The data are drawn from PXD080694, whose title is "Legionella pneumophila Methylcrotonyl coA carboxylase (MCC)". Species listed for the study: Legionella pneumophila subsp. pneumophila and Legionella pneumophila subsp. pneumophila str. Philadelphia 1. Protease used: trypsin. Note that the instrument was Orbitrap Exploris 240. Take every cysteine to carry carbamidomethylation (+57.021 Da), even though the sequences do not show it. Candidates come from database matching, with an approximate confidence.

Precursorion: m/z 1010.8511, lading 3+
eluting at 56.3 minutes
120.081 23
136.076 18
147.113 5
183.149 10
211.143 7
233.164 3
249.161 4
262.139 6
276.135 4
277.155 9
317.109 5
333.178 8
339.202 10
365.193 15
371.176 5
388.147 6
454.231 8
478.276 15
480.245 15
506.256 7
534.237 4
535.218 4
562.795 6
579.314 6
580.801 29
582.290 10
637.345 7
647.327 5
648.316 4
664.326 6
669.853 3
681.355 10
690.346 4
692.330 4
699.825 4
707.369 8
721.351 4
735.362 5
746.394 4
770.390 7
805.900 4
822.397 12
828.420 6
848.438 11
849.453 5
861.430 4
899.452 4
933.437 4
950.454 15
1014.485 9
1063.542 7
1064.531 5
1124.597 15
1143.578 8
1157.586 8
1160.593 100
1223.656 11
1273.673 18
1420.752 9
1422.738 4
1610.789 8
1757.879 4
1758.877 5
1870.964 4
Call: INHLPCIYLVDSGGAFLPLQDQVFADK - 99%
Calculated monoisotopic mass: 3029.5321 Da
Mass error: -0.2 ppm
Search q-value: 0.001
Taxon: Legionella pneumophila
Neutral mass: 3029.531 Da
Termini: one end was not made by the enzyme
Order not shown by the fragments: I1-H3, P5-C6, S12-G14
Explained peaks:
120.081 23 "Imm-F"
136.076 18 "Imm-Y"
147.113 5 "y1+"
183.149 10 "internal LP-CO"
211.143 7 "internal LP"
233.164 3 "none"
249.161 4 "internal IY-CO"
262.139 6 "y2+"
276.135 4 "internal GAF"
277.155 9 "internal IY"
317.109 5 "internal DSGG"
333.178 8 "y3+"
339.202 10 "internal PLQ"
365.193 15 "b3+"
371.176 5 "internal LPC"
388.147 6 "none"
454.231 8 "internal PLQD"
478.276 15 "b4+"
480.245 15 "y4+"
506.256 7 "b8++"
534.237 4 "internal PCIY"
535.218 4 "none"
562.795 6 "b9++"
579.314 6 "y5+"
580.801 29 "y10++"
582.290 10 "internal PLQDQ"
637.345 7 "y11++"
647.327 5 "none"
648.316 4 "none"
664.326 6 "none"
669.853 3 "b11++"
681.355 10 "internal PLQDQV"
690.346 4 "y6-NH3+"
692.330 4 "none"
699.825 4 "none"
707.369 8 "y6+"
721.351 4 "none"
735.362 5 "b6+"
746.394 4 "y13++"
770.390 7 "b14++"
805.900 4 "b15++"
822.397 12 "y7+"
828.420 6 "none"
848.438 11 "b7+"
849.453 5 "none"
861.430 4 "none"
899.452 4 "none"
933.437 4 "y8-NH3+"
950.454 15 "y8+"
1014.485 9 "none"
1063.542 7 "y9+"
1064.531 5 "none"
1124.597 15 "b9+"
1143.578 8 "y10-NH3+"
1157.586 8 "none"
1160.593 100 "y10+"
1223.656 11 "b10+"
1273.673 18 "y11+"
1420.752 9 "y12+"
1422.738 4 "none"
1610.789 8 "b15+"
1757.879 4 "b16+"
1758.877 5 "b16+ 13C"
1870.964 4 "b17+"